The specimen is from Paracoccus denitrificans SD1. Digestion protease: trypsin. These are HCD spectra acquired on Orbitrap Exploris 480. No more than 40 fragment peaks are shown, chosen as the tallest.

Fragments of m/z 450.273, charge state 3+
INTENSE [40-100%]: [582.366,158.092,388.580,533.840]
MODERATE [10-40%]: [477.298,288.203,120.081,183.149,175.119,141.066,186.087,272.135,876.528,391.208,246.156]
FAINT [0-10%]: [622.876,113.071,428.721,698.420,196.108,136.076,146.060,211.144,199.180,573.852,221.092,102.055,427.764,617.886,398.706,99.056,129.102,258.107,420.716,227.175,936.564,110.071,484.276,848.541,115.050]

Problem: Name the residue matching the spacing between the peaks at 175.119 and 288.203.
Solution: The peaks are 113.084 apart, matching leucine or isoleucine (L/I) with residue mass 113.084.

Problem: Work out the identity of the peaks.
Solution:
m/z 175.119: y1 +R
m/z 288.203: y2 +L
m/z 698.420: y6
m/z 427.764: y7++ +R
m/z 477.298: y8++ +V
m/z 533.840: y9++ +I
m/z 582.366: y10++ +P
m/z 388.580: y10+++
m/z 617.886: y11++ +A
m/z 186.087: b2 +NA
m/z 936.564: y8-NH3
m/z 573.852: y10-NH3++
m/z 158.092: a2
m/z 183.149: int. PI-CO
m/z 211.144: int. PI
m/z 102.055: imm(E)

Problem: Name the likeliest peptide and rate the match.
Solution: NAPIVRPLAELR, 99%